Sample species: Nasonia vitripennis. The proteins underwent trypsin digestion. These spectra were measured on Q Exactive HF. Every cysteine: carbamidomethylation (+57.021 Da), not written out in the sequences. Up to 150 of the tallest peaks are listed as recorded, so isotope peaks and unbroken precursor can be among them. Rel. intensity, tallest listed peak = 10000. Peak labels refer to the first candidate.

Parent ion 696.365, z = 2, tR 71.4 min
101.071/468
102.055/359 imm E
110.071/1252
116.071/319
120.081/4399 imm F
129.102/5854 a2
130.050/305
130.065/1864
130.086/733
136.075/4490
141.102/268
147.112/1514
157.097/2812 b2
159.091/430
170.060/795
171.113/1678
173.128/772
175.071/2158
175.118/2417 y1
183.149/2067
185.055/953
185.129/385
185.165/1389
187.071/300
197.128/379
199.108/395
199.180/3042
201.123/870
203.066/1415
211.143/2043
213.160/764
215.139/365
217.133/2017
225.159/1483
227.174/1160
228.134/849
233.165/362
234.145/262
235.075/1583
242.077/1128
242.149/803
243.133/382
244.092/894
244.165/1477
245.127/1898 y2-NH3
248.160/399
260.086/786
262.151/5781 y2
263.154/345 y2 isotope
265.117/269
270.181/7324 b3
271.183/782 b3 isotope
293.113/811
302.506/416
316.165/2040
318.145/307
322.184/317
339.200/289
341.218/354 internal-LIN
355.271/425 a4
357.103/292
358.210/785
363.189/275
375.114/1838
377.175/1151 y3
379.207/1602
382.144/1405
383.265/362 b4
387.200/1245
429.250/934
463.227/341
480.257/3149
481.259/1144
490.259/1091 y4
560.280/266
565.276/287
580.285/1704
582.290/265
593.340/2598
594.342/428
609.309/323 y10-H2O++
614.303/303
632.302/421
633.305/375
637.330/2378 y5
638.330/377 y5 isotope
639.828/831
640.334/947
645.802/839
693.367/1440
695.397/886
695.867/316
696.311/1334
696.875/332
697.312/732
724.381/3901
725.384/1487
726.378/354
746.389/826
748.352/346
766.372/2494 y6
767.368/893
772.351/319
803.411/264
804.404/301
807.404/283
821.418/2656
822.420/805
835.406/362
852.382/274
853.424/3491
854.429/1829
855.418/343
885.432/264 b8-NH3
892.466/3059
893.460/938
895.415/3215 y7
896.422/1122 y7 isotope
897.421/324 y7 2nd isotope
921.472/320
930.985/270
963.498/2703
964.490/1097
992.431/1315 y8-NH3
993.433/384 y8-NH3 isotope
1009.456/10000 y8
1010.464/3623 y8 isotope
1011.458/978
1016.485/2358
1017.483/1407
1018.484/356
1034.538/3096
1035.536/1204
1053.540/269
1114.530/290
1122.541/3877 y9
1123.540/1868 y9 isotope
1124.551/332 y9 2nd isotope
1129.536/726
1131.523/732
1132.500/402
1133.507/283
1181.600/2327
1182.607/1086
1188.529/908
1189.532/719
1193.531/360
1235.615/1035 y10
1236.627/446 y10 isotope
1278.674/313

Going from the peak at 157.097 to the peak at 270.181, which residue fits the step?
For a gap of 113.084, the match is leucine or isoleucine (L/I), with residue mass 113.084.

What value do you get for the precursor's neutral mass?
Computed: 1390.715 Da. Method: (m/z − 1.00728) × 2.

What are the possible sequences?
GVLINEEFLDSR, 0.99
Further peaks fit a co-eluting peptide: LPFAAAQIGNSFR [z=2] - b2 211.143, y2 322.184, b3 358.210, b4 429.250, y5 580.285, y6 693.367, y8 892.466, y9 963.498, y10 1034.538, y11 1181.600